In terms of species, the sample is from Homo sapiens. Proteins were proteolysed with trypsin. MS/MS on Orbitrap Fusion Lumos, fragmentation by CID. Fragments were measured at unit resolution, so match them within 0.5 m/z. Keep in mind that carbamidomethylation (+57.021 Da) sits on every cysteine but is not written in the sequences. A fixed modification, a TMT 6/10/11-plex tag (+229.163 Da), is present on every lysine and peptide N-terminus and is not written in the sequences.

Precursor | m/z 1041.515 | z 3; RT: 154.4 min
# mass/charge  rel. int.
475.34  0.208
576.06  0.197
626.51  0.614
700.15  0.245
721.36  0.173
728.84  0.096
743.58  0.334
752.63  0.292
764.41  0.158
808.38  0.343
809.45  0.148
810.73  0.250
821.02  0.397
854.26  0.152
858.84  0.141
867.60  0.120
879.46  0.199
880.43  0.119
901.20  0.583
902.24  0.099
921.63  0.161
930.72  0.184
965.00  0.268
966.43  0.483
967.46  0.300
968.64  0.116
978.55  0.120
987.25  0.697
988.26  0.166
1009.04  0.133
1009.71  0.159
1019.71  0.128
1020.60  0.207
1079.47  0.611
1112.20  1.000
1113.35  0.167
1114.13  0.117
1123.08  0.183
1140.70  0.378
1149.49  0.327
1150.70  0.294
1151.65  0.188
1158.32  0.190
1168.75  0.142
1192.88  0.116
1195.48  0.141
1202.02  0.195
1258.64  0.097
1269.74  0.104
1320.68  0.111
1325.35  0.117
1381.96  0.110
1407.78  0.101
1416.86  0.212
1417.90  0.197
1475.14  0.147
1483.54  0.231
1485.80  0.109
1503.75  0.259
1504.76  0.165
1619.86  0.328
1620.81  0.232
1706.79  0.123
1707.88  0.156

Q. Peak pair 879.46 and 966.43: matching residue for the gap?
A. Between the peaks lies a gap of 86.97, matching serine (S), for which the residue mass is 87.03.

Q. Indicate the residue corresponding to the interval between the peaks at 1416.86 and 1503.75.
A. They sit 86.89 apart, and that matches serine (S) (residue mass 87.03).

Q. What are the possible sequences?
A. GHTDNITSLTFSPDSGLIASASMDNSVR
Confidence: 99%
Competing matches: none close

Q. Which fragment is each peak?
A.
- 475.34: y(4)
- 721.36: y(6)
- 808.38: y(7)
- 879.46: y(8)
- 966.43: y(9)
- 1320.68: y(13)
- 1407.78: y(14)
- 1619.86: y(16)
- 810.73: y(16)^2+
- 1706.79: y(17)
- 854.26: y(17)^2+
- 867.60: b(6)
- 1168.75: b(9)
- 1269.74: b(10)
- 1416.86: b(11)
- 1503.75: b(12)
- 752.63: b(12)^2+
- 858.84: b(14)^2+
- 930.72: b(16)^2+
- 987.25: b(17)^2+
- 1079.47: b(19)^2+
- 1158.32: b(21)^2+
- 1202.02: b(22)^2+
- 1381.96: b(25)^2+
- 1475.14: b(27)^2+
- 1020.60: y(10)-NH3
- 1485.80: b(12)-H2O
- 921.63: b(16)-H2O^2+
- 1192.88: b(22)-H2O^2+
- 1140.70: a(9)
- 576.06: y(11)^2+ or b(9)-H2O^2+
- 809.45: y(7) isotope
- 880.43: y(8) isotope
- 967.46: y(9) isotope
- 1417.90: b(11) isotope
- 1504.76: b(12) isotope
- 1620.81: y(16) isotope
- 1707.88: y(17) isotope